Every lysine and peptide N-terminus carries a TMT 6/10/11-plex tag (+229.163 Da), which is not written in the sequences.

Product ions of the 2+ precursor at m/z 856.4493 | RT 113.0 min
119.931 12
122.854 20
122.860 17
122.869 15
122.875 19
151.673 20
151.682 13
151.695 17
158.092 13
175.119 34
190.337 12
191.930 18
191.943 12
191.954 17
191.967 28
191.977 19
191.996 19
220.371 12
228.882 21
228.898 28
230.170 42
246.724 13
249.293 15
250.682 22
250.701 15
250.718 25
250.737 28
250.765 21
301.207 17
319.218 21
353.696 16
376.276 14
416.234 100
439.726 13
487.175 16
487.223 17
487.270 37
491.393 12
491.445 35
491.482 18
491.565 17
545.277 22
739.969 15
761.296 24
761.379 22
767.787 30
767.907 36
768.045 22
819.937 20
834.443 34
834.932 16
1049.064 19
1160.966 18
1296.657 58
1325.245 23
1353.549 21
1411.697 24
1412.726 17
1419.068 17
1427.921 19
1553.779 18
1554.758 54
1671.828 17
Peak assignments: 175.119 is y1, 834.443 is y8, 1296.657 is y12, 1411.697 is y13, 301.207 is b1, 416.234 is b2, 545.277 is b3, 158.092 is y1-17, 230.170 is intact tag
First choice: AN(deam)EYGIAMVTTGVR 60% / none of these 40%
Measured neutral mass: 1710.884 Da

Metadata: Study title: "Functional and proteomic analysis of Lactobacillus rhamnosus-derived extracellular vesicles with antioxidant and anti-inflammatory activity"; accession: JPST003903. Organism of origin: Lacticaseibacillus rhamnosus. The sample: strain: BS-Pro-8 (KCTC 15876BP); material: bacterial vesicles (extracellular vesicles and cell-derived vesicles, pooled); method: TMT 6-plex, nano-LC C18, Orbitrap Exploris 480; tmt channels: extracellular vesicles and cell-derived vesicles. Protease: trypsin. Fragmentation was carried out by HCD.